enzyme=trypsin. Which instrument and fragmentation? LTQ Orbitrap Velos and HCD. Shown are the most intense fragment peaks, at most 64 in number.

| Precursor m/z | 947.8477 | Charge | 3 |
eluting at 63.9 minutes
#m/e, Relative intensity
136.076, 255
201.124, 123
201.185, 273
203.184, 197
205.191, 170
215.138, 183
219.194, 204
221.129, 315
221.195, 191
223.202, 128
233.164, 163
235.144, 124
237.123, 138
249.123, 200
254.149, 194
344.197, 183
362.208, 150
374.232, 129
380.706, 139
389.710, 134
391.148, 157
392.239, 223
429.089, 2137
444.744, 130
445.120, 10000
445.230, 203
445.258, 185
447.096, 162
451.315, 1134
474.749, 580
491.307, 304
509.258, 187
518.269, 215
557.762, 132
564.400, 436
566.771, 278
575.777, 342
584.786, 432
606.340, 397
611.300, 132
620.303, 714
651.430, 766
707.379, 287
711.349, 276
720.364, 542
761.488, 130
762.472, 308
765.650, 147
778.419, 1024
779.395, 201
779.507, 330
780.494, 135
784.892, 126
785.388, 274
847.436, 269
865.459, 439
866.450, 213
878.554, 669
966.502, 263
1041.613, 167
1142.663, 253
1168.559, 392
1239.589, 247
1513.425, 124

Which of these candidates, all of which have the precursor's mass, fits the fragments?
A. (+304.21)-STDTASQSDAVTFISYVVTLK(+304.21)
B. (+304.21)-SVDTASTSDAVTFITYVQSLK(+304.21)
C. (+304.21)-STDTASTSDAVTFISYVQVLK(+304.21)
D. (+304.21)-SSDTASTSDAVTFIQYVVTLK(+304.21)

B ((+304.21)-SVDTASTSDAVTFITYVQSLK(+304.21)).

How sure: very strong, 99%
Peak identities: imm(Y) at 136.076 | int TFI-H2O at 344.197 | int TFI at 362.208 | int STSD at 391.148 | b1 at 392.239 | y1 at 451.315 | b2 at 491.307 | y2 at 564.400 | b3 at 606.340 | y3 at 651.430 | b4 at 707.379 | y4-H2O at 761.488 | y4-NH3 at 762.472 | b5 at 778.419 | b6-H2O at 847.436 | b6 at 865.459 | b6 iso1 at 866.450 | y5 at 878.554 | b7 at 966.502 | y6 at 1041.613 | y7 at 1142.663 | b9 at 1168.559 | b10 at 1239.589